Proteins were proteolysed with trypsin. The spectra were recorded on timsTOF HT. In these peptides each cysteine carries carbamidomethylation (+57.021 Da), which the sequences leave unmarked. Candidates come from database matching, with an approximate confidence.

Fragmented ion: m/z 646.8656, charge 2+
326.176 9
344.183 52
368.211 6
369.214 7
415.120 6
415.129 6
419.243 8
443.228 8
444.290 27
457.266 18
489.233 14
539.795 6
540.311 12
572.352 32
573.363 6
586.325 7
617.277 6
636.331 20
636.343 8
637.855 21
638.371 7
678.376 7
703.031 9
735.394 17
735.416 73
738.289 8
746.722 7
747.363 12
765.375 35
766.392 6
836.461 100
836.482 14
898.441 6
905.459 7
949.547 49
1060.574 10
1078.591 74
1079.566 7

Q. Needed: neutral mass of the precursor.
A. Computed: 1291.717 Da. Method: (m/z − 1.00728) × 2.

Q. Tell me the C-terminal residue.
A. Arginine [R].

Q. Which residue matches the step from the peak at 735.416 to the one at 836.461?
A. gap=101.045; residue=threonine (T); residue mass=101.048

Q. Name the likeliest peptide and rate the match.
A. TIELTYQGLVR (confident)

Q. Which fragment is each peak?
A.
ion	m/z
y4	444.290
y5	572.352
y6	735.416
y6++	368.211
y7	836.461
y8	949.547
y9	1078.591
y9++	539.795
b3	344.183
b4	457.266
y9-H2O	1060.574
prec-H2O++	637.855

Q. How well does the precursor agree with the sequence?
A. m/z calculated: 646.8641. Resulting error: +2.4 ppm.

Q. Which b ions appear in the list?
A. b3 and b4.